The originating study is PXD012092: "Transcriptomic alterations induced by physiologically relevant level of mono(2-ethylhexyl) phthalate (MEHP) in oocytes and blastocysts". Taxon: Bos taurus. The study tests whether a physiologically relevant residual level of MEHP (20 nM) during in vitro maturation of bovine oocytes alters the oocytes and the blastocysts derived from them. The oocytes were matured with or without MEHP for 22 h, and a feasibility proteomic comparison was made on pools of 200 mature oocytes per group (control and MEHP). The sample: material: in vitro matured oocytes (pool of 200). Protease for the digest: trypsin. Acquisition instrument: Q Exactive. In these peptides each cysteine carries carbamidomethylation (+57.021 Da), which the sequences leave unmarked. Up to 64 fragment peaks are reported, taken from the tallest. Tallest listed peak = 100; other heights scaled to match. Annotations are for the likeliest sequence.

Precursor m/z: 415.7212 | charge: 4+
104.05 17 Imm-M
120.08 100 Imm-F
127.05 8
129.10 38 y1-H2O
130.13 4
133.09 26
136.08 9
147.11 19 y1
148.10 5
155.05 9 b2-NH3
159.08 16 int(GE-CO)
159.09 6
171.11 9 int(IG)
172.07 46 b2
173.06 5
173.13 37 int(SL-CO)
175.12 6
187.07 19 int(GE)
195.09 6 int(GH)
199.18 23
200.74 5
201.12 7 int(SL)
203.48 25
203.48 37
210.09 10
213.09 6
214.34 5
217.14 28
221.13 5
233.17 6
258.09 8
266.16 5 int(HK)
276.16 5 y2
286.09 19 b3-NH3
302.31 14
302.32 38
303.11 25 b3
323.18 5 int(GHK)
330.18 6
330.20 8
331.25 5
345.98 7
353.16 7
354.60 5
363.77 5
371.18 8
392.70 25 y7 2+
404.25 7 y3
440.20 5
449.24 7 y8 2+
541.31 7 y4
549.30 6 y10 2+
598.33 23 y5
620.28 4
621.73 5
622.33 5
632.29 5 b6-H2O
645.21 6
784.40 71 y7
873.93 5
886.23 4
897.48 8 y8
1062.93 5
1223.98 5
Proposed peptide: GNMLFSLIGEGHKEK 0.99
PTMs: none | Error: +6.4 ppm | Share of listed intensity explained: 59% | Bonds covered: 10 of 14 | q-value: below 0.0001 | Organism: Bos taurus | Order not shown by the fragments: G1-N2, L4-F5, S6-L7, G9-E10